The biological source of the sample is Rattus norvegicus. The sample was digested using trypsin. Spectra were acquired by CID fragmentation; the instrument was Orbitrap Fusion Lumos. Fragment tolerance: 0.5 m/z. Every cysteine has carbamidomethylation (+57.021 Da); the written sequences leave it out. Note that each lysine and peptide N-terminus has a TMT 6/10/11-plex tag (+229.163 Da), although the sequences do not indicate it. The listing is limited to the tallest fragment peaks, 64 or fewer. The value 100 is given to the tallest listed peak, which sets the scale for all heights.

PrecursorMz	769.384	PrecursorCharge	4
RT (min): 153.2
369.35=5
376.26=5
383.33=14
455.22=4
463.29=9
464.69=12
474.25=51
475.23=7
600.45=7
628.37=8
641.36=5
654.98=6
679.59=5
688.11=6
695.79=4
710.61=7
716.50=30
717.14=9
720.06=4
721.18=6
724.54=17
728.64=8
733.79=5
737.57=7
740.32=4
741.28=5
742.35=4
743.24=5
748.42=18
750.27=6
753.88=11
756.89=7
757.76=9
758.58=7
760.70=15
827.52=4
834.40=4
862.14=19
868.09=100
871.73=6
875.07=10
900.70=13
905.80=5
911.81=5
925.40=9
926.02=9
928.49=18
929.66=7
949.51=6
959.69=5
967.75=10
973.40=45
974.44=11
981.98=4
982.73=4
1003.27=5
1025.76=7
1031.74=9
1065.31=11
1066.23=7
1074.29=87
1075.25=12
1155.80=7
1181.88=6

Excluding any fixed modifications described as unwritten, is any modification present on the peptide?
No, there is none to report.

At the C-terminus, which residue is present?
Lysine, K.

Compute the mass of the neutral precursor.
3073.507 Da; that is (m/z − 1.00728) times 4.

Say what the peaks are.
* 376.26 = y(1)
* 463.29 = y(2)
* 600.45 = y(3)
* 760.70 = y(11)^2+
* 875.07 = y(13)^2+
* 925.40 = y(14)^2+
* 981.98 = y(15)^2+
* 1074.29 = y(17)^2+
* 716.50 = y(17)^3+
* 1155.80 = y(18)^2+
* 868.09 = y(21)^3+
* 474.25 = b(2)
* 628.37 = b(4)
* 383.33 = b(5)^2+
* 928.49 = b(6)
* 464.69 = b(6)^2+
* 967.75 = b(15)^2+
* 973.40 = y(15)-18^2+ or y(15)-17^2+
* 475.23 = b(2) isotope
* 929.66 = b(6) isotope

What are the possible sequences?
EDPGHYPSLTNNYESALEDLHSK
Confidence in the match: near certain

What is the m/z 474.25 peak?
Peak m/z 474.25 -> b(2): the first 2 residues (ED), charge 1+.

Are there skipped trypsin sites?
None were missed.

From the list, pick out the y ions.
y1, y2, y3, y11, y13, y14, y15, y17, y18 and y21.

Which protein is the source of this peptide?
Aldehyde oxidase 1 (Aox1, Q9Z0U5), residues 536 to 558.